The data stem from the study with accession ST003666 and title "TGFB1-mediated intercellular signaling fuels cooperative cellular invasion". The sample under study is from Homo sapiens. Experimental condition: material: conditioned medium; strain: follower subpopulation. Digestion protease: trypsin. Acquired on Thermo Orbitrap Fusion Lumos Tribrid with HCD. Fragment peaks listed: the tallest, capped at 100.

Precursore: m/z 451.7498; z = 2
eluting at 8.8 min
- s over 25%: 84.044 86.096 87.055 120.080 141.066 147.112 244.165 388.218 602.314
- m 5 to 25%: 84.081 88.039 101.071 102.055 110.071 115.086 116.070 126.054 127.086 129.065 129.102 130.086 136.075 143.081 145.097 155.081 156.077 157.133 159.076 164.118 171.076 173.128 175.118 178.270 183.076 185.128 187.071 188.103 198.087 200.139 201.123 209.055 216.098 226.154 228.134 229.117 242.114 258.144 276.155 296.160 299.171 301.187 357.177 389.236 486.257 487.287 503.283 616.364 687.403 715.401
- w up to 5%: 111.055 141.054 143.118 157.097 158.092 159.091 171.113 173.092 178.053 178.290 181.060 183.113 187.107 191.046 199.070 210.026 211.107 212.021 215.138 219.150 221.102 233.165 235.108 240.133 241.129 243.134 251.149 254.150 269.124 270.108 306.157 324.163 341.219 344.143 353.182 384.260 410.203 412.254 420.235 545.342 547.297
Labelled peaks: {"147.112": "y1 +K", "276.155": "y2 +E", "389.236": "y3 +L", "503.283": "y4 +N", "616.364": "y5 +L", "687.403": "y6 +A", "216.098": "b2 +NT", "129.102": "y1-H2O", "130.086": "y1-NH3", "258.144": "y2-H2O", "486.257": "y4-NH3", "198.087": "b2-H2O", "199.070": "b2-NH3", "269.124": "b3-H2O", "270.108": "b3-NH3", "87.055": "a1", "188.103": "a2", "299.171": "int(ALN)", "341.219": "int(LNL)", "357.177": "int(NLE)", "412.254": "int(ALNL)", "84.044": "immonium E-H2O", "84.081": "immonium K-NH3", "86.096": "immonium L/I", "102.055": "immonium E"}
Leading candidate: NTALNLEK [99%]
Modifications: none
Monoisotopic mass: 901.4869 Da
Precursor error: -2.0 ppm
Explained intensity: 42%
Cleavages seen: 6 of 7
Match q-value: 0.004
Protein's organism: Homo sapiens
Measured neutral mass: 901.485 Da